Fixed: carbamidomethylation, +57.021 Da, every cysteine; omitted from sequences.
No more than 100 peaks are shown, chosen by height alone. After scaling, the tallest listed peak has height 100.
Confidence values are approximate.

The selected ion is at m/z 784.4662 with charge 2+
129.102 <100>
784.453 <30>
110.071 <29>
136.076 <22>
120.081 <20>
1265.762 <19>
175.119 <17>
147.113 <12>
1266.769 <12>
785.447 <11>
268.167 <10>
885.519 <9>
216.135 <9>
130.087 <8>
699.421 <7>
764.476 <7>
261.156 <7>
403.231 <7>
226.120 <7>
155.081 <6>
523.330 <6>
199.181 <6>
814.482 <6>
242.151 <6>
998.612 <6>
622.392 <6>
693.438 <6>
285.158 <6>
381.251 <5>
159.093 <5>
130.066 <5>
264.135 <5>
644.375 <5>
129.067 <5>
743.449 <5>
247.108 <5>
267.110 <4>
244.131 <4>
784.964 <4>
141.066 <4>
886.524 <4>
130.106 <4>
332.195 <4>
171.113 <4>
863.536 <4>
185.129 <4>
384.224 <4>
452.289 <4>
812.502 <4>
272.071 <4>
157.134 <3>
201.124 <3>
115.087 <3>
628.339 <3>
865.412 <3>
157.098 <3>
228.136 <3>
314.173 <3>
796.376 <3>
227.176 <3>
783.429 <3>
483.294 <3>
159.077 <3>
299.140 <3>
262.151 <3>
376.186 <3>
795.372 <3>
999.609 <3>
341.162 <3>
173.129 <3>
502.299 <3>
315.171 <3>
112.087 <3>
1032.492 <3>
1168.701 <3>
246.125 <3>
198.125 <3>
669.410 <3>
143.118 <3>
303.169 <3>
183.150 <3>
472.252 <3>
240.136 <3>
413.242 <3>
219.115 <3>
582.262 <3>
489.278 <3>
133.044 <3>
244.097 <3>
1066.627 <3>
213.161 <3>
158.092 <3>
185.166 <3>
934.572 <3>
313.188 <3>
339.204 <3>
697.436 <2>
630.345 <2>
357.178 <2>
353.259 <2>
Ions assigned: 147.113: y1 +K, 261.156: y2 +N, 332.195: y3 +A, 403.231: y4 +A, 502.299: y5 +V, 644.375: y7 +AA, 743.449: y8 +V, 814.482: y9 +A, 885.519: y10 +A, 998.612: y11 +L, 1168.701: y13 +GL, 1265.762: y14 +P, 697.436: y15++ +K, 303.169: b3 +SSK, 413.242: b9++, 1066.627: b12 +VAA, 129.102: y1-H2O, 130.087: y1-NH3, 244.131: y2-NH3, 315.171: y3-NH3, 285.158: b3-H2O, 242.151: int(AAV), 268.167: int(PGL), 313.188: int(SKP), 381.251: int(PGLL), 452.289: int(PGLLA), 523.330: int(PGLLAA), 130.106: y1-H2O isotope, 886.524: y10 isotope, 999.609: y11 isotope, 1266.769: y14 isotope
Proposed peptides:
1. SSKPGLLAAVAAVAANK: 99%
Monoisotopic mass: 1566.9093 Da; Matched intensity: 43%; Cleavages seen: 13 of 16; Observed mass: 1566.918 Da

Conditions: Organism: Oryctolagus cuniculus. Recorded for this sample: material: brain-derived extracellular vesicles. Cleavage enzyme: trypsin. Which instrument? Orbitrap Exploris 240.